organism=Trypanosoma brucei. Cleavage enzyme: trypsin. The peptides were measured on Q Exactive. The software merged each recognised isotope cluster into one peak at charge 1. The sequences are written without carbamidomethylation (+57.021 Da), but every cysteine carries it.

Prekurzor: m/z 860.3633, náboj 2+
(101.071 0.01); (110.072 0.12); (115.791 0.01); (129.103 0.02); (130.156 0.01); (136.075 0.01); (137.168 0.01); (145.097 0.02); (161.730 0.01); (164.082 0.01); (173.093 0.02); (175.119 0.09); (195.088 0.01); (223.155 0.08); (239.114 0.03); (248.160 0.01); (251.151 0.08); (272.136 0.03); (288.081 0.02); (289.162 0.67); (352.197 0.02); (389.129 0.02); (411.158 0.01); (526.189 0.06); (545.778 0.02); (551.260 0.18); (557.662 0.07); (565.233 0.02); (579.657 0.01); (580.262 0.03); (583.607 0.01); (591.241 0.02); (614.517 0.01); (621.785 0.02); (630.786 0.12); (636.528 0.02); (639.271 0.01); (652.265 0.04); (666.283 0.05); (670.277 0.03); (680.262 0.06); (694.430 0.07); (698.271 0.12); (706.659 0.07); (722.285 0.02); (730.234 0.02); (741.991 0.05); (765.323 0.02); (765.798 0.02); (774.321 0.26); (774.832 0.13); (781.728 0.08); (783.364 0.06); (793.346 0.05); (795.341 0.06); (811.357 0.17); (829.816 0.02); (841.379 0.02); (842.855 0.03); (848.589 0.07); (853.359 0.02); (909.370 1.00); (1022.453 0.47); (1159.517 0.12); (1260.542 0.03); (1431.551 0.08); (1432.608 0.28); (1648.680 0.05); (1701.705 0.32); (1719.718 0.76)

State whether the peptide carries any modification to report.
Yes; deamidation on N3.

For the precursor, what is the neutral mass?
The value is 1718.712 Da, the product of (m/z − 1.00728) and 2.

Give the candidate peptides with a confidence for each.
ATN(deam)GDTHLGGEDFDNR
Estimated confidence: 0.99

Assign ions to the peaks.
110.07	immonium H
145.10	a2+
173.09	b2+
175.12	y1+
223.16	int. HL-CO
239.11	int. TH
251.15	int. HL
272.14	y2-NH3+
288.08	int. N(deam)GD
289.16	y2+
352.20	int. THL
389.13	int. TN(deam)GD
551.26	y4+
580.26	y10++
621.79	y11-H2O++
630.79	y11++
666.28	y5+
670.28	a7+
680.26	b7-H2O+
698.27	b7+
765.32	y14-H2O++
765.80	y14-NH3++
774.32	y14++
783.36	a8+
793.35	b8-H2O+
811.36	b8+
909.37	y8+
1022.45	y9+
1159.52	y10+
1260.54	y11+
1431.55	b14+
1432.61	y13+
1648.68	y15+
1719.72	precursor+

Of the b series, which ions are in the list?
b2, b7, b8 and b14.

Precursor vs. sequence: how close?
Calculated m/z: 860.3639; error: -0.7 ppm.

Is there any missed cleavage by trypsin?
None.